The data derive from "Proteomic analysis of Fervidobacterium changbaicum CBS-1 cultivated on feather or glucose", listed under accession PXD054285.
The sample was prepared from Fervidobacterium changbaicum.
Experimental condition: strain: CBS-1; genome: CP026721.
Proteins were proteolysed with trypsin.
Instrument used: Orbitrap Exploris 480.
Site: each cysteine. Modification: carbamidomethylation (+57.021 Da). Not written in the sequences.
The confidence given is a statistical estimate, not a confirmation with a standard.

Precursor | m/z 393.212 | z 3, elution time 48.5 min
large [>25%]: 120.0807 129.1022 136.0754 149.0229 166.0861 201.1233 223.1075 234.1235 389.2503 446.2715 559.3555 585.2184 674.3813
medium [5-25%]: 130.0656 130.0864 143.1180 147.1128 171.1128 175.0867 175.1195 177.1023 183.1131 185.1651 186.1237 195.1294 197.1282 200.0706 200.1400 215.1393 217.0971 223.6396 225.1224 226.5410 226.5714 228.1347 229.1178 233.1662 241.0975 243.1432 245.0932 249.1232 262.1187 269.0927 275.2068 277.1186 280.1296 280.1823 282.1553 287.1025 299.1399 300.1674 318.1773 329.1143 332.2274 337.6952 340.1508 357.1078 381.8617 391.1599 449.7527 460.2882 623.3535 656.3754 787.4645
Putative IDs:
1. NFELDLGGGKK 0.80
2. NFEIDLGGGKK 0.15
Mass alone cannot separate the I and L versions.
What each peak is (best match):
446.2715,y5
120.0807,imm F
129.1022,y1-H2O
234.1235,a2
674.3813,y7
559.3555,y6
201.1233,internal-LD-CO
389.2503,y4
171.1128,internal-LG
186.1237,internal-GK
449.7527,y9-H2O 2+
229.1178,internal-LD
262.1187,b2
280.1823,y6 2+
223.6396,y5 2+
147.1128,y1
249.1232,internal-FE-CO
228.1347,internal-LGG
245.0932,b2-NH3
337.6952,y7 2+
787.4645,y8
195.1294,y4 2+
391.1599,b3
277.1186,internal-FE
130.0864,y1-NH3
300.1674,internal-GGGK
243.1432,internal-GGK
332.2274,y3
275.2068,y2
143.1180,internal-LG-CO
656.3754,y7-H2O